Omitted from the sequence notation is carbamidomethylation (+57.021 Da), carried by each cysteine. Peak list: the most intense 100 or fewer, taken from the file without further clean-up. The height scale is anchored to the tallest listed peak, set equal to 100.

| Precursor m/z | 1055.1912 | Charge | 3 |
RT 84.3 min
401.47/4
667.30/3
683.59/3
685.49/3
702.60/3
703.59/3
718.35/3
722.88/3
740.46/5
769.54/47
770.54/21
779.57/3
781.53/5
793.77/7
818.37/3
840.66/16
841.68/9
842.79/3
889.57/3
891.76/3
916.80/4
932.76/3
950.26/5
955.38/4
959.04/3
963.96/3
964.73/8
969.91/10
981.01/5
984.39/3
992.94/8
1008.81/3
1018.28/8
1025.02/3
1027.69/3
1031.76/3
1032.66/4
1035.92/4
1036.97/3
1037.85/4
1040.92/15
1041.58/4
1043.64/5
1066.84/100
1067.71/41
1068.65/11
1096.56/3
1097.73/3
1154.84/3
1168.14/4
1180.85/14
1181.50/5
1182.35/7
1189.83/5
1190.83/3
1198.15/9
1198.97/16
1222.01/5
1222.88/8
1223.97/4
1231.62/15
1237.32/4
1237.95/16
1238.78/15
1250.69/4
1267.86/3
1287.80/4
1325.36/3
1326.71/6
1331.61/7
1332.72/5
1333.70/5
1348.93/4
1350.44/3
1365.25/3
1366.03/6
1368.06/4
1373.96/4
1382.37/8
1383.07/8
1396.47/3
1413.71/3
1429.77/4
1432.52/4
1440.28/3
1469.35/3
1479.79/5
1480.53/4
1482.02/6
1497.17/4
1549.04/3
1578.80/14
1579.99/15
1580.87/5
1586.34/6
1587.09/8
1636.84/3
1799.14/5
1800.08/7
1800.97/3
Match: GDQTTSLQDEEKFVGYQGNPEAPSAILLR
How sure: high
Molecular formula: C137H215N37O49 | Calculated mass: 3162.5469 Da | Precursor mass error: +1.5 ppm | Share of listed intensity explained: 52% | Bonds covered: 14 of 28 | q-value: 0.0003 | Protein's organism: Thermaerobacillus caldiproteolyticus | Neutral mass: 3162.552 Da | Stretches of unproven order: G1-Q3, T4-S6, Q8-K12, G15-Y16, P23-I26, L27-R29
Fragment annotation: 401.47 y3, 769.54 y7, 840.66 y8, 969.91 y9, 1066.84 y10, 1180.85 y11, 1237.95 y12, 1366.03 y13, 793.77 y15++, 916.80 y17++, 1287.80 y23++, 1432.52 y26++, 703.59 b7, 1479.79 b13, 1578.80 b14, 1198.15 b22++, 685.49 b7-H2O, 1040.92 b19-H2O++, 770.54 y7 M+1, 841.68 y8 M+1, 1067.71 y10 M+1, 1238.78 y12 M+1, 1579.99 b14 M+1

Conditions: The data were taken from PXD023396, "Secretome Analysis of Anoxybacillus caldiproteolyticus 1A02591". Source organism: Thermaerobacillus caldiproteolyticus. For digestion, trypsin was used. Acquired on LTQ Orbitrap Elite with CID. Fragment masses are of low resolution, good to about 0.5 m/z.